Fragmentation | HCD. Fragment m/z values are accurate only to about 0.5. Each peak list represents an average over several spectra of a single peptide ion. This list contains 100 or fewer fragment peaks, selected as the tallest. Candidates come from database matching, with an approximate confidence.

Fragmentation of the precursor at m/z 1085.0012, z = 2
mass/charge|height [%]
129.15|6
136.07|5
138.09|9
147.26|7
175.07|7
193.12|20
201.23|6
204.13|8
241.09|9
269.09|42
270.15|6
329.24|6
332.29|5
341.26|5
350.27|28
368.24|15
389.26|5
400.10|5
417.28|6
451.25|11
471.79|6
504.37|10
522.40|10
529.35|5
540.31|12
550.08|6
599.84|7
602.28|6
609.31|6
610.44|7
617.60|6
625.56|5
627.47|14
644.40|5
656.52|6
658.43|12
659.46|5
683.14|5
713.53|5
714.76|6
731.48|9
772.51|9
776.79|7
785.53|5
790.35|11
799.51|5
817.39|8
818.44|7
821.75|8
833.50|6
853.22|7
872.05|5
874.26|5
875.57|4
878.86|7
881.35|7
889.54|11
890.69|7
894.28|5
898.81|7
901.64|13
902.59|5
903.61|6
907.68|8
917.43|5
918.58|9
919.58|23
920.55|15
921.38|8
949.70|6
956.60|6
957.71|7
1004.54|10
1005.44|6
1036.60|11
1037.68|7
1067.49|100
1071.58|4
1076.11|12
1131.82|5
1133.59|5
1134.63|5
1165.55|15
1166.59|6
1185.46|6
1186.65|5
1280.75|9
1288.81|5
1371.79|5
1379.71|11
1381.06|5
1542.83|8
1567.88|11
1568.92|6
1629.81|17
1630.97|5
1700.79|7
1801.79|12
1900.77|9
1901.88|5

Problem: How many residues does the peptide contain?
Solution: Peptide length = 20 residues.

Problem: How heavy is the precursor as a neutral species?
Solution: 2167.988 Da, i.e. (m/z − 1.00728) × 2.

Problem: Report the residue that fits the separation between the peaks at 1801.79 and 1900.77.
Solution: That is a gap of 98.98, so it matches valine (V) (residue mass 99.07).

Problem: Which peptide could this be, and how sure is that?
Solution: HMVTASYVDESMSNLSQAAK
Match confidence: 0.99
Not ruled out: none close

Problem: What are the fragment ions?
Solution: 269.09 (b2+), 350.27 (b3-H2O+), 1629.81 (y15+), 1165.55 (y11+), 368.24 (b3+), 627.47 (b6+), 901.64 (y17++), 1801.79 (y17+), 1076.11 (p-H2O++), 540.31 (b5+), 889.54 (b8+), 790.35 (b7+), 451.25 (b4-H2O+), 1036.60 (y10+), 1379.71 (y13+), 522.40 (b5-H2O+), 1004.54 (b9+), 504.37 (y5+), 1280.75 (y12+), 1900.77 (y18+), 241.09 (a2+), 731.48 (y7+), 1542.83 (y14+), 890.69 (b8+ isotope), 147.26 (y1+), 1700.79 (y16+), 1037.68 (y10+ isotope), 609.31 (b6-H2O+), 1166.59 (y11+ isotope), 129.15 (y1-H2O+), 417.28 (y4+), 201.23 (y2-NH3+), 1005.44 (b9+ isotope), 1133.59 (b10+), 1630.97 (y15+ isotope), 1901.88 (y18+ isotope), 136.07 (imm Y), 713.53 (y7-H2O+)